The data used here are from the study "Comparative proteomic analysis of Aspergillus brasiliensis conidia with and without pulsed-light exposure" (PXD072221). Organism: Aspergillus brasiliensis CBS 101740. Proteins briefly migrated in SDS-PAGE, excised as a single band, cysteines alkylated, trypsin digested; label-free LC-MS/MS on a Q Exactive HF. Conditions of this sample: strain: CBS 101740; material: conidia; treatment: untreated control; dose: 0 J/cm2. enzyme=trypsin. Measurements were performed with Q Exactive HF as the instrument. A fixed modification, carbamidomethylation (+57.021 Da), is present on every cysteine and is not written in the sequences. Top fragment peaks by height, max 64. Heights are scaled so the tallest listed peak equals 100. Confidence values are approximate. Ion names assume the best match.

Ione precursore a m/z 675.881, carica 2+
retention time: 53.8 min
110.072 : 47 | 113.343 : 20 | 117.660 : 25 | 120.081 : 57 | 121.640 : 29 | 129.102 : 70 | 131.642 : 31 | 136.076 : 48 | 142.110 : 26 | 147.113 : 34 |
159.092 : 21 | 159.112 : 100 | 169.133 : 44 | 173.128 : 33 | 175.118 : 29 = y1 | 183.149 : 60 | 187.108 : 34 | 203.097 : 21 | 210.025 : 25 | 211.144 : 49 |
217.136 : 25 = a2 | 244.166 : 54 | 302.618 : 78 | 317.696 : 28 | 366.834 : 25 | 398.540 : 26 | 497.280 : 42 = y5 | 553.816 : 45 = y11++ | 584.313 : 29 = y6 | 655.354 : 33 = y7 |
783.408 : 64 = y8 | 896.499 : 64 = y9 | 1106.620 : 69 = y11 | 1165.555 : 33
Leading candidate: LMPLLQASPGPAR (prob. 0.99)
Calculated mass: 1349.7489 Da
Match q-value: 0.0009
Source protein: Short-chain dehydrogenases/reductase (ASPBRDRAFT_197581, A0A1L9UDW8)
Residues: 141-153
Organism: Aspergillus brasiliensis
Stretches of unproven order: L1-M2, P3-L4, P9-A12